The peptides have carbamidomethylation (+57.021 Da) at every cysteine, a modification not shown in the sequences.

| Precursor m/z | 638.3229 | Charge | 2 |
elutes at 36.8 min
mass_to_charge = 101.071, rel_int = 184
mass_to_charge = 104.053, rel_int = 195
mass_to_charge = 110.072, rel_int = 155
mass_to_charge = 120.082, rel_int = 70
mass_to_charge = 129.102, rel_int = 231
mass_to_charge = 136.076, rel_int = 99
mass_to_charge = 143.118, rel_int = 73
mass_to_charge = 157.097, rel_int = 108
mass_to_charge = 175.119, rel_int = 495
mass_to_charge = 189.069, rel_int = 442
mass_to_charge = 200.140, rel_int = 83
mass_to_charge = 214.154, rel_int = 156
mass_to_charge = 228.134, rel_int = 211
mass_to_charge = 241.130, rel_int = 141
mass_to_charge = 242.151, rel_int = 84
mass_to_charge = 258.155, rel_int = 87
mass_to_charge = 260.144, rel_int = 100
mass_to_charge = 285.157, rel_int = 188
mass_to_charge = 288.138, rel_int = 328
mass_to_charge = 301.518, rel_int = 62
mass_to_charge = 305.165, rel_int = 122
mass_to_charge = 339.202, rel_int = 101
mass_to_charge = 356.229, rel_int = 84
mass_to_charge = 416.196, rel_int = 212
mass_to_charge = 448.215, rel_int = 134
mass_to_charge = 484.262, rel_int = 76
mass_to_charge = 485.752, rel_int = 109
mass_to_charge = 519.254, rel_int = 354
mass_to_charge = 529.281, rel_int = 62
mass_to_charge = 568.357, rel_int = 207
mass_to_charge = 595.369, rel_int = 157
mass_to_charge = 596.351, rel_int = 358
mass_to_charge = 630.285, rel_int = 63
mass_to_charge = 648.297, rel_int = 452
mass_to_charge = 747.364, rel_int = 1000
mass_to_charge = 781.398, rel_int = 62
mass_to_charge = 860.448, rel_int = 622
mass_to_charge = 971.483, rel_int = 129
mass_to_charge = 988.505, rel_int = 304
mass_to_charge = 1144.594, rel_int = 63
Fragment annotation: y1 (175.12), y4 (448.22), y5 (519.25), y6 (648.30), y7 (747.36), y8 (860.45), y9 (988.51), y11 (1144.59), b2 (189.07), b3 (288.14), b4 (416.20), b5 (529.28), y6-H2O (630.29), y9-NH3 (971.48), y9-H2O++ (485.75), a3 (260.14), internal-GV-CO (129.10), internal-GV (157.10), internal-VQ-CO (200.14), internal-QI-CO (214.15), internal-VQ (228.13), internal-QI (242.15), internal-GVQ (285.16), Imm-Q (101.07), Imm-M (104.05)
Best match: MGVQIVEASADR
ID confidence: almost certain
Modifications: none
Calculated monoisotopic mass: 1274.6289 Da
Precursor error: +1.8 ppm
Share of listed intensity explained: 77%
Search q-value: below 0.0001
Observed mass: 1274.631 Da

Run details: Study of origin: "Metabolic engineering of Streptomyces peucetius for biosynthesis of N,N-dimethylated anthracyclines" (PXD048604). Sample: Streptomyces peucetius subsp. caesius. The protein sample was treated with trypsin for digestion. The instrument in this experiment was Q Exactive HF; ions were fragmented by HCD.